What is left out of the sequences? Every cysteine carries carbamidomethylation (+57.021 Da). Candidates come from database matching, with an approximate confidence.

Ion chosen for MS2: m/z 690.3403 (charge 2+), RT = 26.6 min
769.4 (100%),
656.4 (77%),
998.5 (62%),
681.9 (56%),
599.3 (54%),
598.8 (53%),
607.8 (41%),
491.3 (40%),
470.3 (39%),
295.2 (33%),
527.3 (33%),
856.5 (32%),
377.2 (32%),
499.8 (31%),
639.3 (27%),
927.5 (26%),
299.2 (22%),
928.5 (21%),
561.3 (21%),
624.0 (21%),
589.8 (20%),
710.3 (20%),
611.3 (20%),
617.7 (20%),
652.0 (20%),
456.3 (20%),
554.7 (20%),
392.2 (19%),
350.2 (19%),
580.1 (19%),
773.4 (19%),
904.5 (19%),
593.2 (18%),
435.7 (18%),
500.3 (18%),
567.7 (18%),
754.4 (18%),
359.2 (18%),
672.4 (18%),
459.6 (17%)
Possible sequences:
1. NGKGLGEISAASEF: 0.99
Modifications: none
Molecular formula: C59H94N16O22
Theoretical neutral mass: 1378.6729 Da
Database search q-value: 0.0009
Taxon: Homo sapiens
Observed mass: 1378.666 Da
Order not fixed by the main ion series: N1-L5
Peak assignments: 295.2 = y2, 470.3 = b5, 499.8 = b11 2+, 527.3 = b6, 593.2 = y6-H2O, 607.8 = b13 2+, 611.3 = y6, 639.3 = b7-NH3, 656.4 = b7, 769.4 = b8, 856.5 = b9, 927.5 = b10, 998.5 = b11

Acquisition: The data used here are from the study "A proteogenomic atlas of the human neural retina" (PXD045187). The biological material was derived from Homo sapiens. Retina homogenised, reduced/alkylated, in-solution digestion with trypsin, chymotrypsin or LysC+AspN; Evosep One C18 (30 samples/day), timsTOF Pro 2, positive mode dda-PASEF. Proteins were digested with chymotrypsin. Acquired on timsTOF Pro 2. Fragment tolerance: 0.5 m/z.